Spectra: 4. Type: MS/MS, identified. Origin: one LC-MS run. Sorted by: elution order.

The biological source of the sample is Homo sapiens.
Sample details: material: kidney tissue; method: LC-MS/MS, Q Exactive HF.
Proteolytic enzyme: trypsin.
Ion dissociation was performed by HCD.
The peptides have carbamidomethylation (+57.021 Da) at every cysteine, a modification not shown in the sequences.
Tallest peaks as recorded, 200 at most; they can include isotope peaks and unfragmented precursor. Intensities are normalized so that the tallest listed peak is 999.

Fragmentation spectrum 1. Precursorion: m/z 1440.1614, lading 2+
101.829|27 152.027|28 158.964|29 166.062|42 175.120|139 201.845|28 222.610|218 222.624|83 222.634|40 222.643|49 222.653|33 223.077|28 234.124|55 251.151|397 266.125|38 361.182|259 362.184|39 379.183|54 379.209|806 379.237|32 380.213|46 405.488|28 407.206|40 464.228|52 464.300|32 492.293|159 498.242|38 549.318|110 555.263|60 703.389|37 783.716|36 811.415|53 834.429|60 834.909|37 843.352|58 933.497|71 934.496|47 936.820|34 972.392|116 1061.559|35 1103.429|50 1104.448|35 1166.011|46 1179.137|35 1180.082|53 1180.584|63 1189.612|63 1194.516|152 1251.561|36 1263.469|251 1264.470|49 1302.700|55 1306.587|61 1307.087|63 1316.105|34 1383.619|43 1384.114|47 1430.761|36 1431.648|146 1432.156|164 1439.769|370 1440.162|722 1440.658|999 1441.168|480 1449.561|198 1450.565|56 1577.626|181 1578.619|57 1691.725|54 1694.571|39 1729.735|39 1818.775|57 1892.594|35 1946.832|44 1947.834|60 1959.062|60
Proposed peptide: IHQIGPGMVQQIQSVCMECQGHGER (confident, 99%)
Assigned peaks:
| m/z | ion |
|---|---|
| 175.120 | y1 |
| 251.151 | b2 |
| 266.125 | int HQ |
| 361.182 | y3 |
| 362.184 | y3 M+1 |
| 379.209 | b3 |
| 380.213 | b3 M+1 |
| 464.300 | a4 |
| 492.293 | b4 |
| 498.242 | y4 |
| 549.318 | b5 |
| 555.263 | y5 |
| 703.389 | b7 |
| 834.429 | b8 |
| 843.352 | y7 |
| 933.497 | b9 |
| 934.496 | b9 M+1 |
| 972.392 | y8 |
| 1061.559 | b10 |
| 1103.429 | y9 |
| 1166.011 | y20²⁺ |
| 1189.612 | b11 |
| 1194.516 | y21²⁺ |
| 1251.561 | b22-NH3²⁺ |
| 1263.469 | y10 |
| 1264.470 | y10 M+1 |
| 1302.700 | b12 |
| 1306.587 | y23-NH3²⁺ |
| 1307.087 | y23-NH3²⁺ M+1 |
| 1383.619 | y24²⁺ |
| 1384.114 | y24²⁺ M+1 |
| 1430.761 | b13 |
| 1431.648 | precursor-NH3²⁺ |
| 1432.156 | precursor-NH3²⁺ M+1 |
| 1440.162 | precursor²⁺ |
| 1440.658 | precursor²⁺ M+1 |
| 1441.168 | precursor²⁺ M+2 |
| 1449.561 | y12 |
| 1450.565 | y12 M+1 |
| 1577.626 | y13 |
| 1578.619 | y13 M+1 |
| 1818.775 | y15 |
| 1946.832 | y16 |
| 1947.834 | y16 M+1 |

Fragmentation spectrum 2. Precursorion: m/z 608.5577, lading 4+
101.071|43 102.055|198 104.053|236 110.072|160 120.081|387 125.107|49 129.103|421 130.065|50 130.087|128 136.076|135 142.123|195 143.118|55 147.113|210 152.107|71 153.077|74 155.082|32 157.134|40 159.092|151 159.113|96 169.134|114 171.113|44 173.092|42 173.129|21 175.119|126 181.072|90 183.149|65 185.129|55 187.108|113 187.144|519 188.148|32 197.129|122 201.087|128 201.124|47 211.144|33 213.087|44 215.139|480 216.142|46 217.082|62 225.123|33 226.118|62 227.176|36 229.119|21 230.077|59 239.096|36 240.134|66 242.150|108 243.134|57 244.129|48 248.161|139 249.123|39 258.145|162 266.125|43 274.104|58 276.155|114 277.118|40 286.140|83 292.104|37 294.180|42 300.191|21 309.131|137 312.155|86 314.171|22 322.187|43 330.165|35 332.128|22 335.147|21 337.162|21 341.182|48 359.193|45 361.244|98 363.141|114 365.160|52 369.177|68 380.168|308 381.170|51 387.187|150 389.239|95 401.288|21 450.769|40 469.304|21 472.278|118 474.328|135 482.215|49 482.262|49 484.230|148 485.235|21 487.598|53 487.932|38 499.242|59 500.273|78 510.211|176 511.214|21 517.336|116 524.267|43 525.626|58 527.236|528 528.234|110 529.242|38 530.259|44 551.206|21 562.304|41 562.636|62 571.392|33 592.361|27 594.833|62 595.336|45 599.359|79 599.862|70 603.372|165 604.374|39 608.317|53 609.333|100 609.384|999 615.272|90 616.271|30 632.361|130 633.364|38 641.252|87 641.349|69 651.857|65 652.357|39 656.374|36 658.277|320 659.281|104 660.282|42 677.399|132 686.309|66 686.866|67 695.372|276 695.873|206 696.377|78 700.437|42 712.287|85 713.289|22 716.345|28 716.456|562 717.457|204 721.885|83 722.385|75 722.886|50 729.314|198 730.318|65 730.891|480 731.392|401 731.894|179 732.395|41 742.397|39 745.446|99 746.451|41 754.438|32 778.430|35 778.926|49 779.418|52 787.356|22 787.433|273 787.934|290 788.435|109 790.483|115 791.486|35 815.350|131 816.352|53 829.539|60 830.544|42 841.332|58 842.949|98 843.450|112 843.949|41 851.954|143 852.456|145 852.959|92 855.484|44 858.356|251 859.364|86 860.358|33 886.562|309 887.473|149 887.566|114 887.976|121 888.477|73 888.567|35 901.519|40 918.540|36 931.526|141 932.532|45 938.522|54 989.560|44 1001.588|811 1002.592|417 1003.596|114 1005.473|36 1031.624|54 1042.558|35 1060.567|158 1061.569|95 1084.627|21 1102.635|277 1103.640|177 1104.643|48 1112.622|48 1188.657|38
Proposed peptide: (carb)-HQAFMAELASNKEWLDKIEK (confident, 99%)
Assigned peaks:
| m/z | ion |
|---|---|
| 101.071 | imm Q |
| 102.055 | imm E |
| 104.053 | imm M |
| 110.072 | imm H |
| 120.081 | imm F |
| 129.103 | y1-H2O |
| 130.087 | y1-NH3 |
| 147.113 | y1 |
| 153.077 | a1 |
| 157.134 | int LA-CO |
| 159.092 | imm W |
| 173.092 | int AE-CO |
| 181.072 | b1 |
| 185.129 | int LA |
| 201.087 | int AE |
| 201.124 | int LD-CO |
| 225.123 | int EL-H2O |
| 229.119 | int LD |
| 243.134 | int EL |
| 244.129 | int DK |
| 258.145 | y2-H2O |
| 276.155 | y2 |
| 292.104 | b2-NH3 |
| 309.131 | b2 |
| 314.171 | int AEL |
| 332.128 | int MAE |
| 363.141 | b3-NH3 |
| 365.160 | b6²⁺ |
| 380.168 | b3 |
| 381.170 | b3 M+1 |
| 389.239 | y3 |
| 487.598 | y12³⁺ |
| 487.932 | y12³⁺ M+1 |
| 499.242 | a4 |
| 510.211 | b4-NH3 |
| 511.214 | b4-NH3 M+1 |
| 517.336 | y4 |
| 527.236 | b4 |
| 594.833 | y9²⁺ |
| 595.336 | y9²⁺ M+1 |
| 632.361 | y5 |
| 633.364 | y5 M+1 |
| 641.252 | b5-NH3 |
| 651.857 | y10²⁺ |
| 652.357 | y10²⁺ M+1 |
| 658.277 | b5 |
| 659.281 | b5 M+1 |
| 660.282 | b5 M+2 |
| 686.866 | y11-NH3²⁺ |
| 695.372 | y11²⁺ |
| 695.873 | y11²⁺ M+1 |
| 696.377 | y11²⁺ M+2 |
| 712.287 | b6-NH3 |
| 713.289 | b6-NH3 M+1 |
| 721.885 | y12-H2O²⁺ |
| 722.385 | y12-H2O²⁺ M+1 |
| 722.886 | y12-H2O²⁺ M+2 |
| 729.314 | b6 |
| 730.318 | b6 M+1 |
| 730.891 | y12²⁺ |
| 731.392 | y12²⁺ M+1 |
| 731.894 | y12²⁺ M+2 |
| 732.395 | y12²⁺ M+3 |
| 745.446 | y6 |
| 746.451 | y6 M+1 |
| 778.430 | y13-H2O²⁺ |
| 778.926 | y13-NH3²⁺ |
| 787.433 | y13²⁺ |
| 787.934 | y13²⁺ M+1 |
| 788.435 | y13²⁺ M+2 |
| 841.332 | b7-NH3 |
| 842.949 | y14-H2O²⁺ |
| 843.450 | y14-H2O²⁺ M+1 |
| 843.949 | y14-H2O²⁺ M+2 |
| 851.954 | y14²⁺ |
| 852.456 | y14²⁺ M+1 |
| 852.959 | y14²⁺ M+2 |
| 858.356 | b7 |
| 859.364 | b7 M+1 |
| 887.473 | y15²⁺ |
| 887.976 | y15²⁺ M+1 |
| 888.477 | y15²⁺ M+2 |
| 931.526 | y7 |
| 932.532 | y7 M+1 |
| 1042.558 | y8-H2O |
| 1060.567 | y8 |
| 1061.569 | y8 M+1 |
| 1188.657 | y9 |
Probable co-eluting peptide: LTDGILEIITK (2+), giving b2 215.139, y2 248.161, b3 330.165, y3 361.244, b4 387.187, y4 474.328, b5 500.273, y5 603.372, y6 716.456, b7 742.397, y7 829.539, b8 855.484, y8 886.562, y9 1001.588, y10 1102.635

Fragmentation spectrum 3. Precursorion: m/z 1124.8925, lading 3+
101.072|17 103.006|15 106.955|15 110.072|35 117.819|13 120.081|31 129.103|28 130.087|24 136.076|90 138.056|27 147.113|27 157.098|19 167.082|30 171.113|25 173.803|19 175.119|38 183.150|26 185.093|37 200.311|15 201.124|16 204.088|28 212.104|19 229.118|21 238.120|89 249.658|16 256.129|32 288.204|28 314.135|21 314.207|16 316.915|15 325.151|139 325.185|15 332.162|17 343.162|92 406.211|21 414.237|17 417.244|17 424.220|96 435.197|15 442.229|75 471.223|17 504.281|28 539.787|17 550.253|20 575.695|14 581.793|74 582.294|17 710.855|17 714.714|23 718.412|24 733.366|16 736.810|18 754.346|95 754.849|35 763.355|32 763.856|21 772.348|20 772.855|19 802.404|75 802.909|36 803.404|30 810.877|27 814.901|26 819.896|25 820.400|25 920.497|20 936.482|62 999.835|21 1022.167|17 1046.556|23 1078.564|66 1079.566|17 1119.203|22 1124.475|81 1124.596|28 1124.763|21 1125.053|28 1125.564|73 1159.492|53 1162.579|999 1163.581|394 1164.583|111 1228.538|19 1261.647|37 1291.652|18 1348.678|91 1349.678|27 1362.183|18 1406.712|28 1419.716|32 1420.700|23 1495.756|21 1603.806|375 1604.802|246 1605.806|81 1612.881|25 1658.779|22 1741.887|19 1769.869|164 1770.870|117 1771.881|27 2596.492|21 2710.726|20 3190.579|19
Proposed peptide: YSVEASSPGHGSPLSSLLPSASVPESMTISELR (probable, 90%)
Assigned peaks:
| m/z | ion |
|---|---|
| 110.072 | imm H |
| 136.076 | imm Y |
| 157.098 | int SP-CO |
| 167.082 | int SP-H2O |
| 175.119 | y1 |
| 185.093 | int SP |
| 201.124 | int LS |
| 229.118 | int VE |
| 238.120 | int PSA-H2O |
| 256.129 | int PSA |
| 288.204 | y2 |
| 314.135 | int PES |
| 314.207 | int SLL |
| 332.162 | b3-H2O |
| 343.162 | int ASSP |
| 417.244 | y3 |
| 442.229 | int PSASV |
| 504.281 | y4 |
| 550.253 | b5 |
| 581.793 | y10²⁺ |
| 582.294 | y10²⁺ M+1 |
| 718.412 | y6 |
| 763.355 | b16-H2O²⁺ |
| 763.856 | b16-H2O²⁺ M+1 |
| 772.348 | b16²⁺ |
| 772.855 | b16²⁺ M+1 |
| 802.404 | y15²⁺ |
| 802.909 | y15²⁺ M+1 |
| 803.404 | y15²⁺ M+2 |
| 819.896 | b17-H2O²⁺ |
| 820.400 | b17-H2O²⁺ M+1 |
| 936.482 | y8 |
| 1159.492 | b12 |
| 1162.579 | y10 |
| 1163.581 | y10 M+1 |
| 1164.583 | y10 M+2 |
| 1261.647 | y11 |
| 1348.678 | y12 |
| 1349.678 | y12 M+1 |
| 1419.716 | y13 |
| 1603.806 | y15 |
| 1604.802 | y15 M+1 |
| 1605.806 | y15 M+2 |
| 1741.887 | a18 |
| 1769.869 | b18 |
| 1770.870 | b18 M+1 |
| 1771.881 | b18 M+2 |

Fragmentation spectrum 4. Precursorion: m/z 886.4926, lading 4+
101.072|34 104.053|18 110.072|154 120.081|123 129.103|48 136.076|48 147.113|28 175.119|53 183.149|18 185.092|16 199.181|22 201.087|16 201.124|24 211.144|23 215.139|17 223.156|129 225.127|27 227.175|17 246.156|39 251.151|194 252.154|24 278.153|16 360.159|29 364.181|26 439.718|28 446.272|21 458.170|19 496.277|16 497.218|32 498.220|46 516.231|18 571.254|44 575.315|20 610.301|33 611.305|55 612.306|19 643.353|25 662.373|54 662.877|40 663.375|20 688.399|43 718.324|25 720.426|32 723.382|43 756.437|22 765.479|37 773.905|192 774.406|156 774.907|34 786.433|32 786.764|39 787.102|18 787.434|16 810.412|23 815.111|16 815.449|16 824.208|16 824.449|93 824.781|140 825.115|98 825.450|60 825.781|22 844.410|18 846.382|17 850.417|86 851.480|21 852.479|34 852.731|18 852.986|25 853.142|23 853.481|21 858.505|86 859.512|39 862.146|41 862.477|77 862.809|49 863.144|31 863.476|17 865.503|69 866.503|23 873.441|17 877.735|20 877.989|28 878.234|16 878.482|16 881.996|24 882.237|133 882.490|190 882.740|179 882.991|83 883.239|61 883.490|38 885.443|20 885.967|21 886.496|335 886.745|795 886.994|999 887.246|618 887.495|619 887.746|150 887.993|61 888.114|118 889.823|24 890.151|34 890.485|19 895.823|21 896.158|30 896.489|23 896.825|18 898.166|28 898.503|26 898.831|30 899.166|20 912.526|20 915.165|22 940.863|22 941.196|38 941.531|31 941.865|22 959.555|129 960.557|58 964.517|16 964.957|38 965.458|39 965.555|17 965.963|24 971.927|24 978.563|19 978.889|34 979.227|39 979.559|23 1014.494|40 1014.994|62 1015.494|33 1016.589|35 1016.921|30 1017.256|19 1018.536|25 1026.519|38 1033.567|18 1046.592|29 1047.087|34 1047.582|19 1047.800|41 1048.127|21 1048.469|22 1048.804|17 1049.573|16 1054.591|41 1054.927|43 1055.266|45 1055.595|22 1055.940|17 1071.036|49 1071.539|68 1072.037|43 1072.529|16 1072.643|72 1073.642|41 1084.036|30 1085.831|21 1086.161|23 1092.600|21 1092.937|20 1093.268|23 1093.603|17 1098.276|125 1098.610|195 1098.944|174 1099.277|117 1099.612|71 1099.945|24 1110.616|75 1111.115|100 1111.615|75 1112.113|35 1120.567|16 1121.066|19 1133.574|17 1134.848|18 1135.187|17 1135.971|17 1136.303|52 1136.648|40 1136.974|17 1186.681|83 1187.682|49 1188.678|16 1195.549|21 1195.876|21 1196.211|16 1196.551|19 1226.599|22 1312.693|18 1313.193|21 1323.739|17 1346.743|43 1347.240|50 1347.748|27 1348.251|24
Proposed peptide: HLMDLLKPELVRPATTLYQHNLTGILETAVR (confident, 99%)
Assigned peaks:
| m/z | ion |
|---|---|
| 101.072 | imm Q |
| 104.053 | imm M |
| 110.072 | imm H |
| 136.076 | imm Y |
| 175.119 | y1 |
| 199.181 | int LL-CO |
| 215.139 | int TL |
| 223.156 | a2 |
| 227.175 | int LL |
| 251.151 | b2 |
| 252.154 | b2 M+1 |
| 360.159 | int LMD |
| 364.181 | b3-H2O |
| 446.272 | y4 |
| 497.218 | b4 |
| 575.315 | y5 |
| 610.301 | b5 |
| 662.373 | y12²⁺ |
| 662.877 | y12²⁺ M+1 |
| 663.375 | y12²⁺ M+2 |
| 688.399 | y6 |
| 723.382 | b6 |
| 786.433 | b20³⁺ |
| 786.764 | b20³⁺ M+1 |
| 787.102 | b20³⁺ M+2 |
| 787.434 | b20³⁺ M+3 |
| 824.449 | b21³⁺ |
| 824.781 | b21³⁺ M+1 |
| 825.115 | b21³⁺ M+2 |
| 825.450 | b21³⁺ M+3 |
| 851.480 | b7 |
| 858.505 | y8 |
| 859.512 | y8 M+1 |
| 862.146 | b22³⁺ |
| 862.477 | b22³⁺ M+1 |
| 862.809 | b22³⁺ M+2 |
| 863.144 | b22³⁺ M+3 |
| 881.996 | precursor-H2O⁴⁺ |
| 882.237 | precursor-NH3⁴⁺ |
| 882.490 | precursor-NH3⁴⁺ M+1 |
| 882.740 | precursor-NH3⁴⁺ M+2 |
| 882.991 | precursor-NH3⁴⁺ M+3 |
| 886.496 | precursor⁴⁺ |
| 886.745 | precursor⁴⁺ M+1 |
| 886.994 | precursor⁴⁺ M+2 |
| 887.246 | precursor⁴⁺ M+3 |
| 895.823 | b23³⁺ |
| 896.158 | b23³⁺ M+1 |
| 896.489 | b23³⁺ M+2 |
| 896.825 | b23³⁺ M+3 |
| 898.166 | y24³⁺ |
| 898.503 | y24³⁺ M+1 |
| 898.831 | y24³⁺ M+2 |
| 899.166 | y24³⁺ M+3 |
| 940.863 | y25³⁺ |
| 941.196 | y25³⁺ M+1 |
| 941.531 | y25³⁺ M+2 |
| 941.865 | y25³⁺ M+3 |
| 959.555 | y9 |
| 960.557 | y9 M+1 |
| 978.563 | y26³⁺ |
| 978.889 | y26³⁺ M+1 |
| 979.227 | y26³⁺ M+2 |
| 979.559 | y26³⁺ M+3 |
| 1046.592 | b18²⁺ |
| 1047.087 | b18²⁺ M+1 |
| 1047.582 | b18²⁺ M+2 |
| 1049.573 | y19²⁺ |
| 1054.591 | y28³⁺ |
| 1054.927 | y28³⁺ M+1 |
| 1055.266 | y28³⁺ M+2 |
| 1055.595 | y28³⁺ M+3 |
| 1072.643 | y10 |
| 1073.642 | y10 M+1 |
| 1098.276 | y29³⁺ |
| 1098.610 | y29³⁺ M+1 |
| 1098.944 | y29³⁺ M+2 |
| 1099.277 | y29³⁺ M+3 |
| 1110.616 | b19²⁺ |
| 1111.115 | b19²⁺ M+1 |
| 1111.615 | b19²⁺ M+2 |
| 1112.113 | b19²⁺ M+3 |
| 1135.971 | y30³⁺ |
| 1136.303 | y30³⁺ M+1 |
| 1186.681 | y11 |
| 1187.682 | y11 M+1 |
| 1188.678 | y11 M+2 |
| 1323.739 | y12 |
| 1346.743 | y24²⁺ |
| 1347.240 | y24²⁺ M+1 |
| 1347.748 | y24²⁺ M+2 |
| 1348.251 | y24²⁺ M+3 |